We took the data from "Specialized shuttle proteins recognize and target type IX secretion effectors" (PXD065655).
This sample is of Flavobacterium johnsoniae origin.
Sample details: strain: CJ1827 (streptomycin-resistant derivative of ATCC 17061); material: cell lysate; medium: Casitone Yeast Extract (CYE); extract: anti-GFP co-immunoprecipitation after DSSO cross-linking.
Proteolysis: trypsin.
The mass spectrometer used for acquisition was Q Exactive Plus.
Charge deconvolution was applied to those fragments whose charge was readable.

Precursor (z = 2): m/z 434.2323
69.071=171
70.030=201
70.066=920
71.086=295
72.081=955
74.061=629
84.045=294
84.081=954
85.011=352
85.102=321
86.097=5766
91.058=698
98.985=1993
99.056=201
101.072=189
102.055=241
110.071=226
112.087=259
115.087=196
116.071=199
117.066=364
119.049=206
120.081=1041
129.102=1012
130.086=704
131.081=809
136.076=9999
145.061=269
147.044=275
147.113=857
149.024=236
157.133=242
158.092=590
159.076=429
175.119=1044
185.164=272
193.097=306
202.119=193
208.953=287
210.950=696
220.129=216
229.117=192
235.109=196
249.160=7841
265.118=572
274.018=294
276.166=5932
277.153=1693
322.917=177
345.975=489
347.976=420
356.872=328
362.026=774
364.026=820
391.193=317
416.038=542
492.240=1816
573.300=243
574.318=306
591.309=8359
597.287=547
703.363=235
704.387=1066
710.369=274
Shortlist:
  YIVTDTR | 0.99
Modifications: none; Theoretical neutral mass: 866.4498 Da; Error: +0.3 ppm; Backbone bonds with an ion: 6 of 6; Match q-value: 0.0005; Precursor neutral mass: 866.450 Da
Ions assigned:
- y1, 175.119
- y2, 276.166
- y3, 391.193
- y4, 492.240
- y5, 591.309
- y6, 704.387
- b2, 277.153
- y1-NH3, 158.092
- y5-H2O, 573.300
- a2, 249.160
- Imm-V, 72.081
- Imm-T, 74.061
- Imm-L/I, 86.097
- Imm-R-NH3, 112.087
- Imm-Y, 136.076